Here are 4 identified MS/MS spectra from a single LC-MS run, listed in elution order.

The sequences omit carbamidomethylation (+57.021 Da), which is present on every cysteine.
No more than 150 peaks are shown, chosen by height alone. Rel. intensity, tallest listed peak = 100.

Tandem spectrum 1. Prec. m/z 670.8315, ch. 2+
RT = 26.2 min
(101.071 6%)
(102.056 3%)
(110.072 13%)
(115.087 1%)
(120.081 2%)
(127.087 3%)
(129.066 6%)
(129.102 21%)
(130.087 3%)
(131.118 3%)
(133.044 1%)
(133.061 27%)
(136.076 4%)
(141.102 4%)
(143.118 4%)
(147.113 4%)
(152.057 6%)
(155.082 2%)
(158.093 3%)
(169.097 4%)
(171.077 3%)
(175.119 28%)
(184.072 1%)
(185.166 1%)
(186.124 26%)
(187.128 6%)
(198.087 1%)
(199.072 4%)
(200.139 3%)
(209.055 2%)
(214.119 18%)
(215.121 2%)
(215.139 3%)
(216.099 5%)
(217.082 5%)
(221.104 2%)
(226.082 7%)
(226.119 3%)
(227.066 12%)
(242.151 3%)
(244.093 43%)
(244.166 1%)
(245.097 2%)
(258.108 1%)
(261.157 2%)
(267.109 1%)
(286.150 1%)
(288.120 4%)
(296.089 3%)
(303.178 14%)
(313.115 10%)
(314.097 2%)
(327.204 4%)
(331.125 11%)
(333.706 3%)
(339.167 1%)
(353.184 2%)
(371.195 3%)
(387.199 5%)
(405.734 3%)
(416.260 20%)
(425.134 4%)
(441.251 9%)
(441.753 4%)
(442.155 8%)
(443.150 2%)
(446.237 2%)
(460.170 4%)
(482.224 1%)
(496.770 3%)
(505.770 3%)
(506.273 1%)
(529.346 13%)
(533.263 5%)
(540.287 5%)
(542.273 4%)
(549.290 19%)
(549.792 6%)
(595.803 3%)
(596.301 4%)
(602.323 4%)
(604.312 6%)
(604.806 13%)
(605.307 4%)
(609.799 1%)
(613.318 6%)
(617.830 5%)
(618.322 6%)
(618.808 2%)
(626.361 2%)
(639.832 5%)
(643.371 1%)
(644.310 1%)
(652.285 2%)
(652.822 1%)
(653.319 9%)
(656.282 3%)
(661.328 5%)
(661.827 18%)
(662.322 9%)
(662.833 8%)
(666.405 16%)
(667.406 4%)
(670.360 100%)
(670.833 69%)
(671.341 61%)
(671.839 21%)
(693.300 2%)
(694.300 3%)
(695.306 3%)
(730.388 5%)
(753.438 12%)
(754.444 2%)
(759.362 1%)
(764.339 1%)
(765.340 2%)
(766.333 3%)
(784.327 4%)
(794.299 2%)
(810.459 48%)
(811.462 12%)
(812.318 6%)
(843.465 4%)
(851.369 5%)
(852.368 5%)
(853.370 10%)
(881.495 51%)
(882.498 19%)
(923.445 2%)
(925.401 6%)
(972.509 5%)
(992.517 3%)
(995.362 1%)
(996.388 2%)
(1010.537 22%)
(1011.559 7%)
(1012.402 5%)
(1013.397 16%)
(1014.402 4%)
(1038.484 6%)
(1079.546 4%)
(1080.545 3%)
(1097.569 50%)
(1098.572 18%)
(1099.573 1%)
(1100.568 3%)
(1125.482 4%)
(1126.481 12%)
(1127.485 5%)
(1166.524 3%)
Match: N[Deamidated]QSEAGSHIIQR
P(correct): 98%
PTMs: deamidation on N1 | Formula: C54H89N19O21 | Explained intensity: 54% | Cleavages seen: 11 of 11
Fragment ions: 101.071 immonium Q | 102.056 immonium E | 110.072 immonium H | 129.066 int(AG) | 158.093 y1-NH3 | 175.119 y1 | 199.072 int(SE-H2O) | 216.099 a2 | 217.082 int(SE) | 226.082 b2-H2O | 227.066 b2-NH3 | 242.151 int(IQ) | 244.093 b2 | 245.097 b2 isotope | 258.108 int(EAG) | 286.150 y2-NH3 | 288.120 int(SEA) | 303.178 y2 | 313.115 b3-H2O | 314.097 b3-NH3 | 331.125 b3 | 405.734 y7++ | 416.260 y3 | 441.251 y8++ | 441.753 y8++ isotope | 442.155 b4-H2O | 460.170 b4 | 496.770 y9-H2O++ | 505.770 y9++ | 506.273 y9++ isotope | 529.346 y4 | 540.287 y10-H2O++ | 549.290 y10++ | 549.792 y10++ isotope | 604.312 y11-H2O++ | 604.806 y11-NH3++ | 605.307 y11-NH3++ isotope | 613.318 y11++ | 661.827 prec-H2O++ | 666.405 y5 | 667.406 y5 isotope | 670.833 prec++ | 753.438 y6 | 754.444 y6 isotope | 784.327 a8 | 794.299 b8-H2O | 810.459 y7 | 811.462 y7 isotope | 812.318 b8 | 881.495 y8 | 882.498 y8 isotope | 925.401 b9 | 1010.537 y9 | 1038.484 b10 | 1097.569 y10 | 1098.572 y10 isotope | 1099.573 y10 2nd isotope

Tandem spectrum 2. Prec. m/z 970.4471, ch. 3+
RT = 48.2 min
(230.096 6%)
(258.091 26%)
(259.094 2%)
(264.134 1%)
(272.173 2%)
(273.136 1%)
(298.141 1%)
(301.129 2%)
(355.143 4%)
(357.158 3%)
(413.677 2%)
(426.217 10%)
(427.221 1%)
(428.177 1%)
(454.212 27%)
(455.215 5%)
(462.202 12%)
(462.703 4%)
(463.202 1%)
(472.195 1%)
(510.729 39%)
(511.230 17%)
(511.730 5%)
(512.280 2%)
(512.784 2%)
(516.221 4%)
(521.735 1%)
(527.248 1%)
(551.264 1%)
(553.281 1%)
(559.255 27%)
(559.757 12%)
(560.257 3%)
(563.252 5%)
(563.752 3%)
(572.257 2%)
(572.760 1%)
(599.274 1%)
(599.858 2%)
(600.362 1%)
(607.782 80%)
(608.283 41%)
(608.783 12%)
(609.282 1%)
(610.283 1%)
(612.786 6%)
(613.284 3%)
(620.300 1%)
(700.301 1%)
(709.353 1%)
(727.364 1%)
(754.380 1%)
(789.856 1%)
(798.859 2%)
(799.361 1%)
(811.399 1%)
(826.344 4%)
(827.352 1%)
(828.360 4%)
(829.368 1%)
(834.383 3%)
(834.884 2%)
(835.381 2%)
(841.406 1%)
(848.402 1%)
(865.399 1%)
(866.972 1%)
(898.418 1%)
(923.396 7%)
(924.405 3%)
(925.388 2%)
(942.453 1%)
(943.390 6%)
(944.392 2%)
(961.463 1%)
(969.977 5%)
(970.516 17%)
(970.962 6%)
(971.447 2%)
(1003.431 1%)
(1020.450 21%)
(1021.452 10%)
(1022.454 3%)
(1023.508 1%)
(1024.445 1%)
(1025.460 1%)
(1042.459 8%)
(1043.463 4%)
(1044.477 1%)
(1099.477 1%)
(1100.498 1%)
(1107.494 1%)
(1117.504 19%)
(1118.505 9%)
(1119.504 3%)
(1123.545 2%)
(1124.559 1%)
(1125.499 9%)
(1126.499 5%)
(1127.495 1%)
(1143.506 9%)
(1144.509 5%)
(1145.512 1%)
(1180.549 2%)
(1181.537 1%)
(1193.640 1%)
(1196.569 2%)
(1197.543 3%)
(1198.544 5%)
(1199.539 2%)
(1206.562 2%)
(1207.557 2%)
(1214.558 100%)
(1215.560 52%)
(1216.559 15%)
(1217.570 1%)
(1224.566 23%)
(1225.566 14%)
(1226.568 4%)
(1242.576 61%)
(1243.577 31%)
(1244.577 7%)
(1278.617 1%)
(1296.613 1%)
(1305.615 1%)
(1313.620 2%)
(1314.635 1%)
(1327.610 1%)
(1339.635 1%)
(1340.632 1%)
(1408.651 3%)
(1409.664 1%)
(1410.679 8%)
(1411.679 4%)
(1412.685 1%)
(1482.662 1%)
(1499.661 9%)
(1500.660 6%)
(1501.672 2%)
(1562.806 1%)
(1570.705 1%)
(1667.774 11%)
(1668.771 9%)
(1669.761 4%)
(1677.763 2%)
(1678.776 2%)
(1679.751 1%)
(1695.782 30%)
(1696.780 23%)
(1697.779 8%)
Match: HYTNPSQDVTVPCPVPPPPPCCHPR
P(correct): 99%
PTMs: only the fixed ones | Formula: C126H189N37O37S3 | Explained intensity: 90% | Cleavages seen: 17 of 24
Fragment ions: 230.096 int(PC-CO) | 258.091 int(PC) | 259.094 int(PC) isotope | 272.173 y2 | 273.136 a2 | 301.129 b2 | 355.143 int(PCP) | 357.158 int(VPC) | 413.677 y6++ | 428.177 int(PSQD) | 454.212 int(VPCP) | 455.215 int(VPCP) isotope | 462.202 y7++ | 462.703 y7++ isotope | 463.202 y7++ 2nd isotope | 472.195 b8++ | 510.729 y8++ | 511.230 y8++ isotope | 511.730 y8++ 2nd isotope | 516.221 b4 | 521.735 b9++ | 527.248 int(PSQDV) | 551.264 int(PCPVP) | 559.255 y9++ | 559.757 y9++ isotope | 560.257 y9++ 2nd isotope | 563.252 b10-H2O++ | 563.752 b10-H2O++ isotope | 572.257 b10++ | 572.760 b10++ isotope | 599.274 y10-NH3++ | 607.782 y10++ | 608.283 y10++ isotope | 608.783 y10++ 2nd isotope | 609.282 y10++ 3rd isotope | 612.786 b11-H2O++ | 613.284 b11-H2O++ isotope | 700.301 b6 | 789.856 b14-H2O++ | 798.859 b14++ | 799.361 b14++ isotope | 826.344 y6 | 827.352 y6 isotope | 828.360 b7 | 829.368 b7 isotope | 834.383 y14++ | 834.884 y14++ isotope | 835.381 y14++ 2nd isotope | 923.396 y7 | 924.405 y7 isotope | 925.388 b8-H2O | 943.390 b8 | 944.392 b8 isotope | 1003.431 y8-NH3 | 1020.450 y8 | 1021.452 y8 isotope | 1022.454 y8 2nd isotope | 1024.445 b9-H2O | 1042.459 b9 | 1043.463 b9 isotope | 1117.504 y9 | 1118.505 y9 isotope | 1119.504 y9 2nd isotope | 1125.499 b10-H2O | 1126.499 b10-H2O isotope | 1127.495 b10-H2O 2nd isotope | 1143.506 b10 | 1144.509 b10 isotope | 1145.512 b10 2nd isotope | 1214.558 y10 | 1215.560 y10 isotope | 1216.559 y10 2nd isotope | 1217.570 y10 3rd isotope | 1224.566 b11-H2O | 1225.566 b11-H2O isotope | 1226.568 b11-H2O 2nd isotope | 1242.576 b11 | 1243.577 b11 isotope | 1244.577 b11 2nd isotope | 1313.620 y11 | 1339.635 b12 | 1340.632 b12 isotope | 1410.679 y12 | 1411.679 y12 isotope | 1412.685 y12 2nd isotope | 1499.661 b13 | 1500.660 b13 isotope | 1501.672 b13 2nd isotope | 1570.705 y13 | 1667.774 y14 | 1668.771 y14 isotope | 1669.761 y14 2nd isotope | 1677.763 b15-H2O | 1678.776 b15-H2O isotope | 1695.782 b15 | 1696.780 b15 isotope | 1697.779 b15 2nd isotope

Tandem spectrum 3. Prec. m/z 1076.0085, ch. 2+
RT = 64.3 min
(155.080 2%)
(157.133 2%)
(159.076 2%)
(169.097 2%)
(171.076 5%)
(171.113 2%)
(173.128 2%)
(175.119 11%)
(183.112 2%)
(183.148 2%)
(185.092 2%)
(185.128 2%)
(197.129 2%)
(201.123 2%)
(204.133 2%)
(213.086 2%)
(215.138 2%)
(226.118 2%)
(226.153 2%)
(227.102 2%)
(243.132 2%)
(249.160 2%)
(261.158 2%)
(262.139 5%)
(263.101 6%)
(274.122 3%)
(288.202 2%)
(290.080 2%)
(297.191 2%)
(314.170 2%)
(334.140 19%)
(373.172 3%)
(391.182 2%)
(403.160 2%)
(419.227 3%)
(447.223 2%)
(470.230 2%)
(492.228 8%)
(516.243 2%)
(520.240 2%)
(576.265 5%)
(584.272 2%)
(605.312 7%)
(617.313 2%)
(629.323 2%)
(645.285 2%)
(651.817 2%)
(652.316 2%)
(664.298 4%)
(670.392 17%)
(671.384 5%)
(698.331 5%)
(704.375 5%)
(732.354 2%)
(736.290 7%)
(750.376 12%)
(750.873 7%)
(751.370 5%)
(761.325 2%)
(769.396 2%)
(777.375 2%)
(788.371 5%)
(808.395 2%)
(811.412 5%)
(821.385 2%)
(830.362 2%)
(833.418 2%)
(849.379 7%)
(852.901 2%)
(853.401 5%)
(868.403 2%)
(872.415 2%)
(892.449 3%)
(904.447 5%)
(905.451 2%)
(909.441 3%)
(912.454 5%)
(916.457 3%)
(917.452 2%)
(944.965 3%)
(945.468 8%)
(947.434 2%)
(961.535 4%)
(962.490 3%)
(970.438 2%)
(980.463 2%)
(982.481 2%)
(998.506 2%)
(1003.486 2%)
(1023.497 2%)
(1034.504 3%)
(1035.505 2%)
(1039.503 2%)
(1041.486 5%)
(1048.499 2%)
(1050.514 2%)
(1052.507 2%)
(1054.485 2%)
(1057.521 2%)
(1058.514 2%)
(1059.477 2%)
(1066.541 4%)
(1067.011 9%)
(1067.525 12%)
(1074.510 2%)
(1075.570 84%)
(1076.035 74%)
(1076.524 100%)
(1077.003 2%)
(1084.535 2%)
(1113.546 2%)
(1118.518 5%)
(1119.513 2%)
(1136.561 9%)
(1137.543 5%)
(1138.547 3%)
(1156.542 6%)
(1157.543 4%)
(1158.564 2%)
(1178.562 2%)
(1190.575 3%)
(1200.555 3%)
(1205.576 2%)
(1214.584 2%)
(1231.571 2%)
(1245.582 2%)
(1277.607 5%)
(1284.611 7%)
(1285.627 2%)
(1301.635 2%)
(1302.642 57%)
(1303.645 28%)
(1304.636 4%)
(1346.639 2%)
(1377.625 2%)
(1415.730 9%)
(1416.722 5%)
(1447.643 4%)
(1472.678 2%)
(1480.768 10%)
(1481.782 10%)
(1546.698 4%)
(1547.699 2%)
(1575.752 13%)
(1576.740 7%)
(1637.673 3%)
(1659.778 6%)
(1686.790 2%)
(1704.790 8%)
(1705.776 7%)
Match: FDALECLPEDKEVLTEDK
P(correct): 99%
PTMs: only the fixed ones | Formula: C93H147N21O35S | Explained intensity: 33% | Cleavages seen: 13 of 17
Fragment ions: 157.133 int(AL-CO) | 185.128 int(AL) | 197.129 int(LT-H2O) | 215.138 int(LT) | 227.102 int(PE) | 243.132 int(LE) | 262.139 y2 | 263.101 b2 | 274.122 int(CL) | 290.080 int(EC) | 314.170 int(ALE) | 334.140 b3 | 373.172 y3-H2O | 391.182 y3 | 403.160 int(LEC) | 419.227 a4 | 447.223 b4 | 492.228 y4 | 516.243 int(LECL) | 576.265 b5 | 605.312 y5 | 651.817 y11++ | 652.316 y11++ isotope | 698.331 int(PEDKEV) | 704.375 y6 | 736.290 b6 | 788.371 y13++ | 821.385 b14-H2O++ | 833.418 y7 | 849.379 b7 | 852.901 y14++ | 872.415 b15-NH3++ | 909.441 y15++ | 944.965 y16++ | 1067.011 prec-H2O++ | 1205.576 y10 | 1284.611 y11-H2O | 1302.642 y11 | 1303.645 y11 isotope | 1415.730 y12 | 1416.722 y12 isotope | 1447.643 b12 | 1546.698 b13 | 1547.699 b13 isotope | 1575.752 y13 | 1659.778 b14 | 1686.790 y14-H2O | 1704.790 y14

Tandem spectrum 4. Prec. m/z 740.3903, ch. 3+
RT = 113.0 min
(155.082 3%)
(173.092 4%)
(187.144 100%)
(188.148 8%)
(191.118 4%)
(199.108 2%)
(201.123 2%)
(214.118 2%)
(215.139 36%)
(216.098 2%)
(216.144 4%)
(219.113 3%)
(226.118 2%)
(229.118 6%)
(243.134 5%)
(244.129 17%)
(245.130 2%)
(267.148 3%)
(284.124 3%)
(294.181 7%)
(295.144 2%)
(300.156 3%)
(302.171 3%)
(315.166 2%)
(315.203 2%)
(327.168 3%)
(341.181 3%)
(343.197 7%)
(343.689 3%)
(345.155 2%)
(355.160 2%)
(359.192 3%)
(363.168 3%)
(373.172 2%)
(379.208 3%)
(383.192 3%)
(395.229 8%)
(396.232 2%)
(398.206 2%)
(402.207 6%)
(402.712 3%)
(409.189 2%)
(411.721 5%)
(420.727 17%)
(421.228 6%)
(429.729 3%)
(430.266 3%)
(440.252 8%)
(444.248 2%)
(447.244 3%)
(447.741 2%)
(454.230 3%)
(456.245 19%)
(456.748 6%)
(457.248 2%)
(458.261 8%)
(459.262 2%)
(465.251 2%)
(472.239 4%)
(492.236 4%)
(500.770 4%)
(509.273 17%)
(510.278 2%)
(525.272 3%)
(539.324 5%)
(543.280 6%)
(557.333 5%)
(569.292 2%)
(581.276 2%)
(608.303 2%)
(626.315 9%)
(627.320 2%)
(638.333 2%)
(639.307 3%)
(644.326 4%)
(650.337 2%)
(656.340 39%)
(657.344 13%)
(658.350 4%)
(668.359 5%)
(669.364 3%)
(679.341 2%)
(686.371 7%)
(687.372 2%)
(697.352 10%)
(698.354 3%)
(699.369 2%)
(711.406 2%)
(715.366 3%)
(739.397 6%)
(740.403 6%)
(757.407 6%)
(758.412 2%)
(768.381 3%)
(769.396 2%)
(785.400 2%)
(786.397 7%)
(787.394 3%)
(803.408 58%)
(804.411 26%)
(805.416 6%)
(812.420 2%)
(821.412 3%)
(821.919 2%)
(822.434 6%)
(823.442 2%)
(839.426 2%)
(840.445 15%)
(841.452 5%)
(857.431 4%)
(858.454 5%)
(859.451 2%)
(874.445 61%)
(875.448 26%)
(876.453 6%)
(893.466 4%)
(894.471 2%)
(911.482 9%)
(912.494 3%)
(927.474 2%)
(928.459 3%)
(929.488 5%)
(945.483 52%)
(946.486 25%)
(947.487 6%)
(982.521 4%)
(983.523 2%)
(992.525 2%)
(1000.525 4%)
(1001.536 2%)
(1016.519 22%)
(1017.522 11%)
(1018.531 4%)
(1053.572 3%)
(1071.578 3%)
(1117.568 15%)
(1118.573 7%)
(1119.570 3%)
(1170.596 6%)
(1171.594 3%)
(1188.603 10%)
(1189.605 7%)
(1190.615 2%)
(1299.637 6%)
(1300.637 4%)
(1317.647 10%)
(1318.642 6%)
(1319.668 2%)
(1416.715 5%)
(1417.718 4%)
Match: [Acetyl]-FRTLSGVVEATAAAFFNTFK
P(correct): 99%
PTMs: acetylation on the N-terminus | Formula: C104H155N25O29 | Explained intensity: 69% | Cleavages seen: 12 of 19
Fragment ions: 155.082 int(AT-H2O) | 173.092 int(AT) | 187.144 int(TL-CO) | 188.148 int(TL-CO) isotope | 191.118 int(AF-CO) | 201.123 int(LS) | 214.118 int(AAA) | 215.139 int(TL) | 216.098 int(NT) | 216.144 int(TL) isotope | 219.113 int(AF) | 226.118 int(SGV-H2O) | 229.118 int(VE) | 244.129 int(SGV) | 245.130 int(SGV) isotope | 267.148 int(FF-CO) | 294.181 y2 | 295.144 int(FF) | 300.156 int(VEA) | 302.171 int(TLS) | 315.166 int(ATAA) | 343.197 int(SGVV) | 345.155 int(FNT-H2O) | 359.192 int(TLSG) | 363.168 int(FNT) | 373.172 int(EATA) | 395.229 y3 | 396.232 y3 isotope | 402.207 y6++ | 402.712 y6++ isotope | 409.189 int(FFN) | 509.273 y4 | 510.278 y4 isotope | 543.280 b10-NH3++ | 638.333 y5-H2O | 639.307 y5-NH3 | 656.340 y5 | 657.344 y5 isotope | 658.350 y5 2nd isotope | 785.400 y6-H2O | 803.408 y6 | 804.411 y6 isotope | 805.416 y6 2nd isotope | 821.412 y16-H2O++ | 821.919 y16-H2O++ isotope | 874.445 y7 | 875.448 y7 isotope | 876.453 y7 2nd isotope | 927.474 y8-H2O | 928.459 y8-NH3 | 945.483 y8 | 946.486 y8 isotope | 947.487 y8 2nd isotope | 1016.519 y9 | 1017.522 y9 isotope | 1018.531 y9 2nd isotope | 1117.568 y10 | 1118.573 y10 isotope | 1119.570 y10 2nd isotope | 1170.596 y11-H2O | 1171.594 y11-H2O isotope | 1188.603 y11 | 1189.605 y11 isotope | 1190.615 y11 2nd isotope | 1299.637 y12-H2O | 1300.637 y12-H2O isotope | 1317.647 y12 | 1318.642 y12 isotope | 1416.715 y13 | 1417.718 y13 isotope

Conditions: Organism(s): Homo sapiens. Sample details: material: lung tissue; clinical group: lung adenocarcinoma tumor; method: nanoLC-MS/MS, Q Exactive Plus, data-dependent, label-free. Frag. method: HCD.